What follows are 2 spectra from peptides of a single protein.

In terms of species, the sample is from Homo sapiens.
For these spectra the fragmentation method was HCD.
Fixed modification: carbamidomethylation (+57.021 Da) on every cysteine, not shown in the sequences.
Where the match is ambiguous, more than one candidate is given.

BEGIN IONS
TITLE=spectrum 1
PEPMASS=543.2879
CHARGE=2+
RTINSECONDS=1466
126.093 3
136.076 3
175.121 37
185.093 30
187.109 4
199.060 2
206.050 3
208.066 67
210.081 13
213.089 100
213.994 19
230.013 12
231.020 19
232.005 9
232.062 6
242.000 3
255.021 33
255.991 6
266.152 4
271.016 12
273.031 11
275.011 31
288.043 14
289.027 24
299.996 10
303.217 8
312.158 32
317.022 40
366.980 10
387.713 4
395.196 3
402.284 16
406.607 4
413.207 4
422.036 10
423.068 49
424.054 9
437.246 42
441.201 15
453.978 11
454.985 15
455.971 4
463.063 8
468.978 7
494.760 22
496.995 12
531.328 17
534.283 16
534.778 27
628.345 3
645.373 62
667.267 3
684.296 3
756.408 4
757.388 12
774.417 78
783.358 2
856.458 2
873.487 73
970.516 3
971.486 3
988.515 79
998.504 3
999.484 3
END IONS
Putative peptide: PDVENEVKR
Est. probability: 0.99
Fragment ions: 175.121: y1 | 303.217: y2 | 402.284: y3 | 531.328: y4 | 645.373: y5 | 774.417: y6 | 387.713: y6^2 | 873.487: y7 | 437.246: y7^2 | 988.515: y8 | 494.760: y8^2 | 213.089: b2 | 312.158: b3 | 441.201: b4 | 684.296: b6 | 783.358: b7 | 628.345: y5-NH3 | 756.408: y6-H2O | 757.388: y6-NH3 | 856.458: y7-NH3 | 971.486: y8-NH3 | 667.267: b6-NH3 | 185.093: a2 | 413.207: a4 | 534.283: p-H2O^2 | 534.778: p-NH3^2

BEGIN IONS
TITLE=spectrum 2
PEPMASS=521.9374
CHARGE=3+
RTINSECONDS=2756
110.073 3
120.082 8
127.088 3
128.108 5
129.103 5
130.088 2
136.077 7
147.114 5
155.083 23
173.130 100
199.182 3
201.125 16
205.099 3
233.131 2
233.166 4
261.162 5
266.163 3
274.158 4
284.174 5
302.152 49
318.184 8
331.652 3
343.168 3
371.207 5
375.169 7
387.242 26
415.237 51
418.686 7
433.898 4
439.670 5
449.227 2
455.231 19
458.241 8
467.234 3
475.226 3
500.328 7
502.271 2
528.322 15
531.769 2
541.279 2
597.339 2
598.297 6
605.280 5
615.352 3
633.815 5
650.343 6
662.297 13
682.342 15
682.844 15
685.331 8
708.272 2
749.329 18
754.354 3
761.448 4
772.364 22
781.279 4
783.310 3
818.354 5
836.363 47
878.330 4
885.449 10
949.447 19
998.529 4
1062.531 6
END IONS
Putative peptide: SIPGFLISSGM(ox)SSHK
Est. probability: 0.99
Fragment ions: 147.114: y1 | 284.174: y2 | 371.207: y3 | 458.241: y4 | 605.280: y5 | 662.297: y6 | 331.652: y6^2 | 749.329: y7 | 375.169: y7^2 | 836.363: y8 | 418.686: y8^2 | 949.447: y9 | 475.226: y9^2 | 1062.531: y10 | 531.769: y10^2 | 633.815: y12^2 | 682.342: y13^2 | 455.231: y13^3 | 201.125: b2 | 502.271: b5 | 615.352: b6 | 129.103: y1-H2O | 130.088: y1-NH3 | 266.163: y2-H2O | 541.279: y5-CH4SO | 598.297: y6-CH4SO | 685.331: y7-CH4SO | 343.168: y7-CH4SO^2 | 772.364: y8-CH4SO | 818.354: y8-H2O | 885.449: y9-CH4SO | 998.529: y10-CH4SO | 650.343: y13-CH4SO^2 | 597.339: b6-H2O | 173.130: a2 | 127.088: PG-CO internal | 155.083: PG internal | 205.099: GF internal | 233.166: FL-CO internal | 261.162: FL internal | 302.152: PGF internal | 318.184: GFL internal | 415.237: IPGF internal | 528.322: PGFLI internal | 110.073: imm H | 120.082: imm F | 682.844: y13^2 iso1

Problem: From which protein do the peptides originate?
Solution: Transcription initiation factor TFIID subunit 7-like (TAF7L, Q5H9L4).

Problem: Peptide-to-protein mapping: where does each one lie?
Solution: PDVENEVKR (259-267), SIPGFLISSGMSSHK (296-310).

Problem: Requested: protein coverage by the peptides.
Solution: Out of 462 residues, 24; that is 5%.